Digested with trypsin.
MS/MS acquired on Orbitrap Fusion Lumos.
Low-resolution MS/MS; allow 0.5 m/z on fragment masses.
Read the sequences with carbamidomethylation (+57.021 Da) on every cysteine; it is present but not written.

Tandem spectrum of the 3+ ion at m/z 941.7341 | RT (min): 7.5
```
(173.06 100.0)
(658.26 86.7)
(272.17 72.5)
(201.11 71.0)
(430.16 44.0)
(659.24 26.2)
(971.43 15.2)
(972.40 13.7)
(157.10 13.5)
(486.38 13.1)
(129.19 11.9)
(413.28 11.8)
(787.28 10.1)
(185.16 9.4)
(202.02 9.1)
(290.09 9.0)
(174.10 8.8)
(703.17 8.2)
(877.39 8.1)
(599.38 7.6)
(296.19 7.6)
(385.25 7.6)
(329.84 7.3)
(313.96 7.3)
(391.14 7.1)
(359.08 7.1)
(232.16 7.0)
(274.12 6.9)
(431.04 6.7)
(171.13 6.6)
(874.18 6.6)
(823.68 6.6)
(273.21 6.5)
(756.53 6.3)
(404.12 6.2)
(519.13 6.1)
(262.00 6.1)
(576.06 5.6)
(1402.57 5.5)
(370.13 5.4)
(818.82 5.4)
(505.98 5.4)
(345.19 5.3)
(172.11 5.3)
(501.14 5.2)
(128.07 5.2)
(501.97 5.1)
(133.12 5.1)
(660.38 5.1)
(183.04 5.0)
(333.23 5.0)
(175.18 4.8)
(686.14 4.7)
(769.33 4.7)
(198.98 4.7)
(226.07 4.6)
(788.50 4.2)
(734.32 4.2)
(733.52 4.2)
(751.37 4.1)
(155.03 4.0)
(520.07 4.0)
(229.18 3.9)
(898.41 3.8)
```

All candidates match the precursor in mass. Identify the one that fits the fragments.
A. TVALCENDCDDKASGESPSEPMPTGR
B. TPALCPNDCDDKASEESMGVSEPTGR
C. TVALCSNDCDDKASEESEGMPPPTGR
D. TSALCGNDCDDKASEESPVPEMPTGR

A: TVALCENDCDDKASGESPSEPMPTGR. The number of matched b and y ions is 16 for A, 5 for B, 10 for C and 7 for D.

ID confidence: very strong
Assigned peaks: 232.16 y2+, 333.23 y3+, 430.16 y4+, 658.26 y6+, 329.84 y6++, 787.28 y7+, 971.43 y9+, 486.38 y9++, 1402.57 y14+, 201.11 b2+, 272.17 b3+, 385.25 b4+, 818.82 b15++, 157.10 y1-H2O+, 413.28 y4-NH3+, 769.33 y7-H2O+, 183.04 b2-H2O+, 173.06 a2+, 431.04 y4+ M+1, 659.24 y6+ M+1